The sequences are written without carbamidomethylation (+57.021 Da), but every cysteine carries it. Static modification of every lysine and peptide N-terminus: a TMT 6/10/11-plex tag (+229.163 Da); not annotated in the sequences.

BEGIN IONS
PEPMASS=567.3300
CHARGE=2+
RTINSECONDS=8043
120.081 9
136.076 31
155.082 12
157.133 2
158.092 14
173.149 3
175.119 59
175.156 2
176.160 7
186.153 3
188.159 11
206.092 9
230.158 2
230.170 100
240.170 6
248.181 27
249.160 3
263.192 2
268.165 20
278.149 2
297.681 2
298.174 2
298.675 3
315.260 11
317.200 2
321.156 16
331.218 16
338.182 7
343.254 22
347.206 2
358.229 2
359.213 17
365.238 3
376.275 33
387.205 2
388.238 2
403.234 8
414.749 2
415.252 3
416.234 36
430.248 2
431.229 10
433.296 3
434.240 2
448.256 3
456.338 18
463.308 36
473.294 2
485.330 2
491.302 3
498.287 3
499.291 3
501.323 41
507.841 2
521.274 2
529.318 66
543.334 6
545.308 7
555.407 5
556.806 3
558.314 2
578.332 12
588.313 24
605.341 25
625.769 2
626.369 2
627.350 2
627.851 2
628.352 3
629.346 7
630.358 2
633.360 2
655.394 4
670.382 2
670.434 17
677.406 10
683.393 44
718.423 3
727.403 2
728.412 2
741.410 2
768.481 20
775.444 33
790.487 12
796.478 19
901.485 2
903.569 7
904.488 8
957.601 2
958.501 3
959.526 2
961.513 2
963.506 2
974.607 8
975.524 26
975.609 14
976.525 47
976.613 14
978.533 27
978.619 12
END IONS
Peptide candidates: {"EGIPGLYR": "99%"}
Elemental formula: C49[13C]4H85N12[15N]O14 | Precursor mass error: +1.0 ppm | Explained intensity: 53% | Cleavages seen: 7 of 7 | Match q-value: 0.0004 | Neutral mass: 1132.645 Da | Order not fixed by the main ion series: none
Annotated peaks: 175.119 y1, 338.182 y2, 605.341 y5, 718.423 y6, 775.444 y7, 359.213 b1, 416.234 b2, 529.318 b3, 626.369 b4, 683.393 b5, 796.478 b6, 158.092 y1-NH3, 321.156 y2-NH3, 434.240 y3-NH3, 588.313 y5-NH3, 331.218 a1, 388.238 a2, 501.323 a3, 655.394 a5, 768.481 a6, 268.165 int(GIP), 431.229 int(PGLY), 136.076 immonium Y, 230.170 tag ion

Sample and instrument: Sample from Homo sapiens. Recorded for this sample: material: lung tissue; clinical group: never-smoker lung adenocarcinoma without EGFR or ALK alteration; extract: tryptic peptides, high-pH reversed-phase fraction, global proteome; fraction: 17. The digesting enzyme was trypsin. The peptide ions were fragmented by HCD; the mass spectrometer was Q Exactive.